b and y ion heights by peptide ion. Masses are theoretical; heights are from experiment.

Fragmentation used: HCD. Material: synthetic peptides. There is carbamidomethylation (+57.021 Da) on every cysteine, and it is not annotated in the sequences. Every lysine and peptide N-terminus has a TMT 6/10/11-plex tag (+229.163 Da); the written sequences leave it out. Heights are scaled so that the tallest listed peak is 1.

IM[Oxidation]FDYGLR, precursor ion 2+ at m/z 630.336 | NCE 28
508.288;1.00 = y4
752.385;0.44 = b4
175.119;0.15 = y1
343.254;0.10 = b1
623.315;0.08 = y5
972.470;0.05 = b6
917.419;0.03 = y7
1085.554;0.03 = b7
490.290;0.02 = b2
770.383;0.02 = y6
915.448;0.02 = b5
288.203;0.01 = y2

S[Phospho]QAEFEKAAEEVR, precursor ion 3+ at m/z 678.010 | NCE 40
274.187;1.00 = y2
175.119;0.88 = y1
403.230;0.18 = y3
516.306;0.16 = y7(2+)
654.361;0.13 = y9(2+)
674.347;0.13 = y6
397.169;0.10 = b1
603.310;0.10 = y5
596.264;0.06 = b3
818.431;0.05 = y12(2+)
532.273;0.04 = y4
580.827;0.04 = y8(2+)
679.841;0.04 = b7(2+)
715.360;0.04 = b8(2+)
718.883;0.04 = y10(2+)
754.401;0.04 = y11(2+)
815.400;0.04 = b10(2+)
1031.605;0.03 = y7

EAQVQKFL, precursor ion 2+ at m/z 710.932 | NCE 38
571.850;1.00 = b6(2+)
558.308;0.97 = b3
359.213;0.86 = b1
657.377;0.66 = b4
764.487;0.54 = y4
645.385;0.53 = b7(2+)
785.435;0.49 = b5
430.250;0.46 = b2
636.428;0.42 = y3
1062.651;0.40 = y7
863.555;0.32 = y5
991.614;0.17 = y6

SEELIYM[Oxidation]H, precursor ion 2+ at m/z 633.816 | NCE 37
688.371;1.00 = b4
801.456;0.80 = b5
156.077;0.57 = y1
575.287;0.54 = b3
964.519;0.27 = b6
303.112;0.07 = y2
446.245;0.07 = b2
466.175;0.03 = y3
317.202;0.02 = b1
1111.554;0.02 = b7

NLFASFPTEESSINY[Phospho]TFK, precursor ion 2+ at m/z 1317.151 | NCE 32
762.435;1.00 = b5
909.503;1.00 = b6
675.403;0.93 = b4
376.276;0.81 = y1
604.366;0.80 = b3
457.297;0.74 = b2
1724.798;0.57 = y12
344.213;0.52 = b1
981.464;0.39 = y5
523.344;0.33 = y2
624.392;0.32 = y3
867.422;0.16 = y4
1094.548;0.14 = y6
1365.689;0.14 = b10
1181.581;0.12 = y7
1236.646;0.11 = b9